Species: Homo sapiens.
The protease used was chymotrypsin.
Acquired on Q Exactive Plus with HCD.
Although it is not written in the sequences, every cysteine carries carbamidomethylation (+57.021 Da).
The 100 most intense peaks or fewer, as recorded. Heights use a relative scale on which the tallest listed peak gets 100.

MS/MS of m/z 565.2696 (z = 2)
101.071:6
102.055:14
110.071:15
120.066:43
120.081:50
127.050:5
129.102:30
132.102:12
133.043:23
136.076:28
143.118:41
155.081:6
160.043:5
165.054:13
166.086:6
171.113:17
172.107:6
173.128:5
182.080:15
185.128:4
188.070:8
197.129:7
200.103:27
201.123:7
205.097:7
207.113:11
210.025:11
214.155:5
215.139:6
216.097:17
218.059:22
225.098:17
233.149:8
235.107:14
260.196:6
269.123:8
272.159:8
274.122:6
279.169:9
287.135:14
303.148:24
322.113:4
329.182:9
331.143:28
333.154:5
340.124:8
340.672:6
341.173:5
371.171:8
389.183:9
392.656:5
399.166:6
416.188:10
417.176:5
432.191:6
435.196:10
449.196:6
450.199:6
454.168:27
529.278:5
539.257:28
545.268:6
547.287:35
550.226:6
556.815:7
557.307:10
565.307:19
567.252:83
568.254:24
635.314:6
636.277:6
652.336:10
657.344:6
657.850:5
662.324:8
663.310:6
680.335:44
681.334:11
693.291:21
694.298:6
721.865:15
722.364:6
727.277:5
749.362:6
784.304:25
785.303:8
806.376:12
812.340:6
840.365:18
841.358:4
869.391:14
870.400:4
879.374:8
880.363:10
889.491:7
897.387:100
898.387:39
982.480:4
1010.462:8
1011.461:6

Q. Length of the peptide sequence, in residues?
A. Peptide length = 10 residues.

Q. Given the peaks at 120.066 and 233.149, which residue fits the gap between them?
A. The gap comes to 113.083. The residue that fits is leucine or isoleucine (L/I), residue mass 113.084.

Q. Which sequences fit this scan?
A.
- SHDNIICGIT (99%)

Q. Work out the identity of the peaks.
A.
y1-H2O	102.06
imm(H)	110.07
y1	120.07
imm(C(cam))	133.04
y2-H2O	215.14
b2	225.10
y2	233.15
y3-H2O	272.16
b3-H2O	322.11
int(ICG)	331.14
b3	340.12
b6(2+)	340.67
b6(2+) iso1	341.17
y4-H2O	432.19
b8(2+)	449.20
y4	450.20
b4	454.17
a5	539.26
b5-NH3	550.23
b5	567.25
b5 iso1	568.25
a6	652.34
b6-H2O	662.32
b6-NH3	663.31
b6	680.34
b6 iso1	681.33
b7	840.37
a8	869.39
a8 iso1	870.40
b8-H2O	879.37
b8-NH3	880.36
b8	897.39
b8 iso1	898.39
a9	982.48
b9	1010.46
b9 iso1	1011.46